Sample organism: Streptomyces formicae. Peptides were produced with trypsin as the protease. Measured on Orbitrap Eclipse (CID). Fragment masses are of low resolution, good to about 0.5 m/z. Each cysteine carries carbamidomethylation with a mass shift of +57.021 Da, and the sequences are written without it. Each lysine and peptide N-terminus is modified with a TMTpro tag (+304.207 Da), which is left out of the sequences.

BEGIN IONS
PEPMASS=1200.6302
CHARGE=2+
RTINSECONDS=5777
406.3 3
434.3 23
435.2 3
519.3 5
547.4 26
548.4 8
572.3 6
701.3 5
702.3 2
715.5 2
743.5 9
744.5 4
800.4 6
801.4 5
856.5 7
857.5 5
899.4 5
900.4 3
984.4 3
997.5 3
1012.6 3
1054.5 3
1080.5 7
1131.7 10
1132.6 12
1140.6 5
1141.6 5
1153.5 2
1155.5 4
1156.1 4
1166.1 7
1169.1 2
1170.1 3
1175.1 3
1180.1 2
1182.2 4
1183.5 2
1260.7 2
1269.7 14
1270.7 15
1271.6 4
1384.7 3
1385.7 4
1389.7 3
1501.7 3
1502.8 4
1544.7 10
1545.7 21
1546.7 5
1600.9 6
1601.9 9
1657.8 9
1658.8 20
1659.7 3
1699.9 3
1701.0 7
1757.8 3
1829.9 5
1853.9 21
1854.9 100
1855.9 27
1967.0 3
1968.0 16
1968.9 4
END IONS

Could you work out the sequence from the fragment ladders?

The precursor is at m/z 1200.6302, its charge is 2+, and its neutral mass is 2399.246 Da.

From a start of water plus a proton (19.018), the y ions read from the C-terminal end:
y ion 572.3: +553.3 = a gap, left open
y ion 701.3: +129.0 = E
y ion 800.4: +99.1 = V
y ion 899.4: +99.0 = V
y ion 1012.6: +113.2 = L/I
y ion 1140.6: +128.0 = Q
y ion 1269.7: +129.1 = E
y ion 1384.7: +115.0 = D
y ion 1544.7: +160.0 = C(+57.02)
y ion 1657.8: +113.1 = L/I
y ion 1853.9: +196.1 = a gap consistent with P + V
y ion 1967.0: +113.1 = L/I
End of the y ladder to MH+: 433.3 = E with the terminal +304.21

The b ladder begins at 1.007 (a proton) and is read from the N-terminus:
b1 434.3: +433.3 = E with the terminal +304.21
b2 547.4: +113.1 = L/I
b4 743.5: +196.1 = a gap consistent with P + V
b5 856.5: +113.0 = L/I
b7 1131.7: +275.2 = a gap consistent with C(+57.02) + D, or F + Q, or M(+15.99) + Q
b8 1260.7: +129.0 = E
b10 1501.7: +241.0 = a gap consistent with L/I + Q
b11 1600.9: +99.2 = V
b12 1699.9: +99.0 = V

These singly charged ions give only part of the sequence: EL<196.1>LCDEQLVVE<553.3>. Read L as L or I.

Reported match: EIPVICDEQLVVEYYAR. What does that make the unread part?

196.1 = PV (calculated 196.121)
553.3 = YYAR (calculated 553.265)
Peptide mass: 2399.237 Da (calculated).

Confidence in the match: very strong
Ion assignments:
  547.4 b2
  434.3 b1
  1853.9 y15
  1269.7 y10
  1544.7 y12
  1131.7 b7
  743.5 b4
  1657.8 y13
  548.4 b2 M+1
  856.5 b5
  1600.9 b11
  800.4 y6
  572.3 y4
  1140.6 y9
  701.3 y5
  519.3 a2
  899.4 y7
  744.5 b4 M+1
  1012.6 y8
  435.2 b1 M+1
  900.4 y7 M+1
  1384.7 y11
  1699.9 b12
  406.3 a1
  1967.0 y16
  1501.7 b10
  1260.7 b8
  715.5 a4
  702.3 y5 M+1